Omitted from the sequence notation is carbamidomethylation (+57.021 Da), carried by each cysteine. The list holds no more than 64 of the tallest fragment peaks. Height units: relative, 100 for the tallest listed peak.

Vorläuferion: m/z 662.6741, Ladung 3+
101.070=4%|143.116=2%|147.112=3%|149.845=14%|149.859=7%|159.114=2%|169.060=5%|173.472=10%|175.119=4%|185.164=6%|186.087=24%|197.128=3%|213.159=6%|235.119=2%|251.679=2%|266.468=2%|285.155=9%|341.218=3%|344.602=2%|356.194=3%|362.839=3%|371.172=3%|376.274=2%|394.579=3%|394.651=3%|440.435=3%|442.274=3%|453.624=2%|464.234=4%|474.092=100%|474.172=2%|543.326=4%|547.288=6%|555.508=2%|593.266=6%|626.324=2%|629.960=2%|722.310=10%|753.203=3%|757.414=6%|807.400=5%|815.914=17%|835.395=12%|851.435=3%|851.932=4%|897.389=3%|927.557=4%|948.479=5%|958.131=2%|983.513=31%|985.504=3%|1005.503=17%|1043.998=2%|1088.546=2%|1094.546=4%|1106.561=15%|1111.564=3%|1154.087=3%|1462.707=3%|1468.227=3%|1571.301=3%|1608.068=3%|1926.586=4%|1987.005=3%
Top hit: GQVAPANK(gg)TGILEESMAR 99%
PTMs: a diglycine remnant of ubiquitin on K8; Calculated monoisotopic mass: 1985.0000 Da; Precursor error: +0.2 ppm; Cleavages seen: 12 of 17; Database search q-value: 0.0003; Protein match: Synaptopodin (Synpo, Q8CC35); Location: 587-604; Measured neutral mass: 1985.000 Da
Explained peaks: 175.12 = y1, 464.23 = y4, 593.27 = y5, 722.31 = y6, 835.40 = y7, 948.48 = y8, 1005.50 = y9, 1106.56 = y10, 1462.71 = y12, 815.91 = y14++, 851.44 = y15++, 186.09 = b2, 285.16 = b3, 356.19 = b4, 1088.55 = y10-H2O, 807.40 = y14-NH3++, 169.06 = b2-NH3, 626.32 = internal PANK(gg)T, 101.07 = imm Q, 851.93 = y15++ isotope

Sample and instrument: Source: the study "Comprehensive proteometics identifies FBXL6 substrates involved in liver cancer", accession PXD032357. Sample species: Mus musculus. Conditions of this sample: material: liver tissue; health: tumour-adjacent tissue. Protease: trypsin. For these measurements the instrument was Orbitrap Fusion and fragmentation was done by HCD.